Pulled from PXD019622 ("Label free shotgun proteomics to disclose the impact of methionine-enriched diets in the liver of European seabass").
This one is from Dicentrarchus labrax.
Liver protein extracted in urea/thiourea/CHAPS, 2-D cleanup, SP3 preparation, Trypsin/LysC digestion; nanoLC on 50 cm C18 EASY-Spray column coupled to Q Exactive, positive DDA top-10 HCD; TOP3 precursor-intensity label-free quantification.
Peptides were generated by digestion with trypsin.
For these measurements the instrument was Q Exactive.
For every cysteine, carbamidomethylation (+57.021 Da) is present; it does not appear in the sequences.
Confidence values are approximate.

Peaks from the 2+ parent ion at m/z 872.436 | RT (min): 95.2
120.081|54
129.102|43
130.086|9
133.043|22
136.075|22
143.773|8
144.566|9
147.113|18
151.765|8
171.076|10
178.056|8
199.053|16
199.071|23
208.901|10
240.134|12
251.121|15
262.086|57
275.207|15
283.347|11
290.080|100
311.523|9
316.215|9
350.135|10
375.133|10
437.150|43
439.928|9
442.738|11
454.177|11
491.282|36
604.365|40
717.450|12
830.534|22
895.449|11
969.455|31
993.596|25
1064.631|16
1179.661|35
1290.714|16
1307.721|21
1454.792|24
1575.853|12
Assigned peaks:
  120.081 immonium F
  129.102 y1-H2O
  130.086 y1-NH3
  133.043 a1
  136.075 immonium Y
  147.113 y1
  262.086 a2
  275.207 y2
  290.080 b2
  350.135 DAY internal
  437.150 b3
  491.282 y4
  604.365 y5
  717.450 y6
  830.534 y7
  993.596 y8
  1064.631 y9
  1179.661 y10
  1307.721 y11
  1454.792 y12
Putative peptide: CEFQDAYLLLSEKK (prob. 99%)
Modified residues: only the fixed ones | Explained intensity: 71% | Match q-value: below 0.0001 | Measured neutral mass: 1742.857 Da | Order taken from the database: C1-E2, S11-E12